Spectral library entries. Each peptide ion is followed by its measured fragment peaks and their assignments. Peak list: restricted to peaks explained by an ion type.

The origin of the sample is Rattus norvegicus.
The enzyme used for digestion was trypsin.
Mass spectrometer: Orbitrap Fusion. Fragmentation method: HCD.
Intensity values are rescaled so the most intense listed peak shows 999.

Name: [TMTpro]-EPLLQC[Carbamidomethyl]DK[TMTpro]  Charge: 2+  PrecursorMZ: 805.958
[183.149] 110 = internal PL-CO
[211.144] 112 = internal PL
[305.214] 599 = cleaved tag
[406.262] 389 = a1
[434.257] 999 = b1
[451.320] 537 = y1
[452.286] 65 = internal PLLQ
[531.310] 66 = b2
[566.346] 120 = y2
[616.398] 146 = a3
[644.393] 248 = b3
[726.376] 224 = y3
[727.344] 94 = internal PLLQC[Carbamidomethyl]D
[729.483] 66 = a4
[757.477] 153 = b4
[837.408] 45 = y4-NH3
[854.435] 214 = y4
[885.533] 63 = b5
[967.519] 117 = y5
[1177.655] 387 = y7
Probability: 0.99

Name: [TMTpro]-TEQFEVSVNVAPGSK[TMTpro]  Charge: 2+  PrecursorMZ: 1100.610
[187.108] 17 = internal VS
[301.151] 27 = internal SVN
[305.214] 138 = cleaved tag
[378.268] 17 = a1
[406.262] 114 = b1
[451.320] 199 = y1
[507.310] 30 = a2
[535.305] 113 = b2
[538.352] 65 = y2
[595.373] 63 = y3
[635.367] 49 = a3
[663.363] 194 = b3
[674.416] 23 = y4-H2O
[692.426] 999 = y4
[763.463] 269 = y5
[782.436] 43 = a4
[810.431] 188 = b4
[862.532] 19 = y6
[911.479] 63 = a5
[939.473] 311 = b5
[959.545] 16 = y7-NH3
[976.574] 60 = y7
[1010.546] 47 = a6
[1038.542] 194 = b6
[1075.641] 19 = y8
[1107.561] 71 = b7-H2O
[1125.573] 114 = b7
[1162.675] 40 = y9
[1196.646] 21 = a8
[1206.632] 75 = b8-H2O
[1224.643] 38 = b8
[1338.685] 82 = b9
[1437.754] 62 = b10
[1508.793] 47 = b11
Probability: 0.99

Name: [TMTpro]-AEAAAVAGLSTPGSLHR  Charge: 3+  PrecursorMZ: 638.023
[143.118] 57 = internal AV-CO
[155.081] 27 = internal PG
[158.092] 18 = y1-NH3
[171.113] 51 = internal AV
[173.128] 17 = internal LS-CO
[175.119] 176 = y1
[201.123] 21 = internal LS
[228.134] 38 = internal VAG
[242.113] 19 = internal PGS
[242.150] 21 = internal AAV
[295.151] 48 = y2-NH3
[305.214] 87 = cleaved tag
[312.178] 45 = y2
[333.688] 127 = y6^2+
[348.256] 25 = a1
[376.251] 59 = b1
[492.256] 36 = internal PGSLH
[505.294] 101 = b2
[512.294] 27 = y4
[569.315] 76 = y5
[576.331] 305 = b3
[619.373] 30 = a4
[629.358] 19 = b4-H2O
[647.368] 554 = b4
[649.341] 67 = y6-NH3
[666.368] 454 = y6
[690.411] 42 = a5
[718.405] 999 = b5
[767.416] 113 = y7
[817.474] 131 = b6
[836.437] 21 = y8-H2O
[854.447] 313 = y8
[888.510] 57 = b7
[945.532] 109 = b8
[967.531] 65 = y9
[1024.553] 204 = y10
[1095.590] 158 = y11
[1194.661] 20 = y12
Probability: 0.99

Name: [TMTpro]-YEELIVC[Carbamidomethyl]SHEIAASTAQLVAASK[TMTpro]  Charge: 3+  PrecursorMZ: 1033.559
[136.076] 51 = immonium Y
[213.160] 48 = internal IV
[243.134] 48 = internal EL
[305.214] 193 = cleaved tag
[354.140] 59 = internal SHE
[451.320] 370 = y1
[468.278] 68 = b1
[514.172] 90 = internal C[Carbamidomethyl]SHE
[538.352] 296 = y2
[597.318] 49 = b2
[609.389] 316 = y3
[680.426] 401 = y4
[709.358] 184 = b9-H2O^2+
[718.364] 142 = b9^2+
[726.362] 137 = b3
[779.494] 215 = y5
[782.885] 999 = b10^2+
[839.429] 318 = b11^2+
[874.946] 344 = b12^2+
[892.579] 100 = y6
[910.464] 233 = b13^2+
[944.975] 91 = b14-H2O^2+
[952.531] 246 = b5
[995.498] 132 = b15-H2O^2+
[1020.637] 79 = y7
[1031.017] 83 = b16-H2O^2+
[1051.598] 180 = b6
[1091.672] 47 = y8
[1104.051] 134 = b17^2+
[1160.593] 50 = b18^2+
[1211.629] 94 = b7
[1279.752] 57 = y10
[1298.662] 112 = b8
Probability: 0.99

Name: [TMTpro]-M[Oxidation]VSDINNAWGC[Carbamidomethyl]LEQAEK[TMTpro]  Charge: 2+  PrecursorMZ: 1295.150
[305.214] 443 = cleaved tag
[433.310] 220 = y1-H2O
[451.320] 999 = y1
[452.250] 405 = b1
[487.320] 232 = b2-CH4SO
[551.318] 118 = b2
[562.352] 111 = y2-H2O
[574.352] 122 = b3-CH4SO
[580.362] 434 = y2
[638.350] 71 = b3
[651.399] 578 = y3
[689.379] 889 = b4-CH4SO
[753.377] 408 = b4
[761.446] 59 = y4-H2O
[762.432] 92 = y4-NH3
[779.458] 270 = y4
[802.463] 156 = b5-CH4SO
[866.461] 69 = b5
[908.501] 272 = y5
[916.504] 244 = b6-CH4SO
[1021.583] 125 = y6
[1030.548] 297 = b7-CH4SO
[1094.546] 95 = b7
[1101.585] 215 = b8-CH4SO
[1102.587] 258 = b8-CH4SO 13C
[1165.583] 160 = b8
[1238.637] 261 = y8
[1424.716] 123 = y9
Probability: 0.99

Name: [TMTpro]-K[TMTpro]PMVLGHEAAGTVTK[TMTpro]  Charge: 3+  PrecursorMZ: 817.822
[195.088] 168 = internal GH
[267.109] 125 = internal HE
[305.214] 730 = cleaved tag
[324.130] 126 = internal GHE
[369.262] 321 = b1^2+
[451.320] 843 = y1
[483.308] 305 = b3^2+
[532.842] 625 = b4^2+
[552.367] 913 = y2
[589.384] 527 = b5^2+
[617.895] 533 = b6^2+
[635.333] 123 = internal PMVLGH
[651.435] 395 = y3
[686.424] 704 = b7^2+
[709.521] 144 = a1
[737.516] 959 = b1
[750.945] 999 = b8^2+
[752.483] 193 = y4
[786.464] 611 = b9^2+
[809.504] 574 = y5
[821.983] 301 = b10^2+
[850.494] 130 = b11^2+
[880.541] 482 = y6
[892.010] 224 = b12-H2O^2+
[951.578] 548 = y7
[965.609] 115 = b3
[1064.677] 166 = b4
[1080.621] 230 = y8
[1177.760] 176 = b5
[1234.780] 120 = b6
[1274.701] 120 = y10
[1714.948] 161 = y14
Probability: 0.99